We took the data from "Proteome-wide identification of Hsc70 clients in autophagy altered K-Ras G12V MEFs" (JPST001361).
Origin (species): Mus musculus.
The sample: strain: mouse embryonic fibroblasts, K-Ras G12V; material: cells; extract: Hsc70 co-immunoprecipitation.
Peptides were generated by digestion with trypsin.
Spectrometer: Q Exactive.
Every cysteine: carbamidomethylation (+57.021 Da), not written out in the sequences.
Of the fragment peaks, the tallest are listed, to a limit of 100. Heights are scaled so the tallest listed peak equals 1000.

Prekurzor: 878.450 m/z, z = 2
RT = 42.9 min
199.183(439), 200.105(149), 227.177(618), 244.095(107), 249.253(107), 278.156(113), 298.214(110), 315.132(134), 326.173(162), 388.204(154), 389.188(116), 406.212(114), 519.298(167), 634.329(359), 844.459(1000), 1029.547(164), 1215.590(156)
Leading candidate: ILAQDGEGQPIDIQMK
Conf.: 0.99
Next best: nothing close
Mods: none
Protein: Filamin-B (Flnb, Q80X90)
Neutral mass: 1754.885 Da
Stretches of unproven order: Q4-E7, G8-Q9, P10-I11, M15-K16
Fragment ions:
278.156	y2
406.212	y3
519.298	y4
634.329	y5
844.459	y7
1029.547	y9
227.177	b2
298.214	b3
388.204	y3-18
389.188	y3-17
199.183	a2
200.105	internal AQ
244.095	internal QD
315.132	internal AQD
326.173	internal PID